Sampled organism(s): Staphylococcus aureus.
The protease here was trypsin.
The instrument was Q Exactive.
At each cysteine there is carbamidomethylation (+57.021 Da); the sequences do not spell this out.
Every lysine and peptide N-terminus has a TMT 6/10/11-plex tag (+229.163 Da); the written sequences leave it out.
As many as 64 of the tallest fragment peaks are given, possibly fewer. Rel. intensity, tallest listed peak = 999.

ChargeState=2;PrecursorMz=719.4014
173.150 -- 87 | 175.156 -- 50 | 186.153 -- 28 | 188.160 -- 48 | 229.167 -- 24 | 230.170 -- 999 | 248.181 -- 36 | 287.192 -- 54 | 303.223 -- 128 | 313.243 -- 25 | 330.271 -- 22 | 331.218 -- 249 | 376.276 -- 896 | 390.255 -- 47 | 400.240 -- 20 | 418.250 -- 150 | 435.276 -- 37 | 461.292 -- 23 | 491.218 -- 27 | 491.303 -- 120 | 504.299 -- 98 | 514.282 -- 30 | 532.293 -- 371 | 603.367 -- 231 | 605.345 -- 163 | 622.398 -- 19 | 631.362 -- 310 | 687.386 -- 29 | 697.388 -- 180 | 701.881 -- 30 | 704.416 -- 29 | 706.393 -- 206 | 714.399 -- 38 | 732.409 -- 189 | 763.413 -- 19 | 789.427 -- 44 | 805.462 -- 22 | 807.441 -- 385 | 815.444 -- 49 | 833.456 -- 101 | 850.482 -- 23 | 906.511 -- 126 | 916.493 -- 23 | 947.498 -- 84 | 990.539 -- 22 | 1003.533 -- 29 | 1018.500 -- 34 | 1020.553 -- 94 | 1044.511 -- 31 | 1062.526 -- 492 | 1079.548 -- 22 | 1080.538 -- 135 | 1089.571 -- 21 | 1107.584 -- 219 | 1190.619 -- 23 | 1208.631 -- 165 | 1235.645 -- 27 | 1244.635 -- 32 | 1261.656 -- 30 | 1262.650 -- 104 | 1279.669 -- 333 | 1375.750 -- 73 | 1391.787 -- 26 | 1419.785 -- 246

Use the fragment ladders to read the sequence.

With m/z 719.4014 and charge 2+, the precursor has a neutral mass of 1436.788 Da.

The y series is read from the C-terminus and starts from water plus a proton (19.018):
y1 376.276: +357.258 = K(+229.16)
y2 491.303: +115.027 = D
y3 605.345: +114.042 = N
y4 706.393: +101.048 = T
y5 807.441: +101.048 = T
y6 906.511: +99.070 = V
y7 1020.553: +114.042 = N
y8 1107.584: +87.031 = S
Final y -> MH+: 330.21 = T with the terminal +229.16

b ladder from the N-terminus, baseline proton = 1.007:
b1 331.218: +330.211 = T with the terminal +229.16
b2 418.250: +87.032 = S
b3 532.293: +114.043 = N
b4 631.362: +99.069 = V
b5 732.409: +101.047 = T
b6 833.456: +101.047 = T
b7 947.498: +114.042 = N
b8 1062.526: +115.028 = D
Interval from the last b ion to the full peptide (MH+ less H2O): 357.26 = K(+229.16)

The peptide TSNVTTNDK is the match, with a theoretical mass of 1436.788 Da.

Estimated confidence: very high, 99%
Labelled peaks: 230.17 = intact tag | 376.28 = y1 | 1062.53 = b8 | 807.44 = y5 | 532.29 = b3 | 631.36 = b4 | 331.22 = b1 | 603.37 = a4 | 1107.58 = y8 | 706.39 = y4 | 732.41 = b5 | 605.35 = y3 | 418.25 = b2 | 303.22 = a1 | 906.51 = y6 | 491.30 = y2 | 833.46 = b6 | 504.30 = a3 | 1020.55 = y7 | 947.50 = b7 | 815.44 = b6-H2O | 390.26 = a2 | 789.43 = y5-H2O | 714.40 = b5-H2O | 1044.51 = b8-H2O | 514.28 = b3-H2O | 1003.53 = y7-NH3 | 704.42 = a5 | 805.46 = a6 | 1089.57 = y8-H2O | 400.24 = b2-H2O